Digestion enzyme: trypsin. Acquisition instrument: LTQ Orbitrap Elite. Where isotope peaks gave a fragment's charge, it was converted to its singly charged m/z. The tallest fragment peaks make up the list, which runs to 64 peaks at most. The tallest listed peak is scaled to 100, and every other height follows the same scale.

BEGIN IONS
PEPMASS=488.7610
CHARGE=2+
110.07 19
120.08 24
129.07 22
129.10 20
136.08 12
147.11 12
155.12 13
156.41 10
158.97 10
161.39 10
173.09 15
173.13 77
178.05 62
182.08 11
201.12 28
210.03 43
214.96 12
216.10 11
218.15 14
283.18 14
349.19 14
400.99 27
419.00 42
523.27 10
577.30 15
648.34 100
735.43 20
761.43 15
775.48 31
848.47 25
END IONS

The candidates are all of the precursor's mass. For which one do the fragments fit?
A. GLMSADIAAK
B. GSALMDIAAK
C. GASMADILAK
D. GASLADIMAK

GASLADIMAK, option D.

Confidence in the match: 0.99
What each peak is:
y6	648.34
y2-NH3	201.12
y8	848.47
b2	129.07
y1-H2O	129.10
y5	577.30
y7	761.43
y2	218.15
y3	349.19
y1	147.11
b3	216.10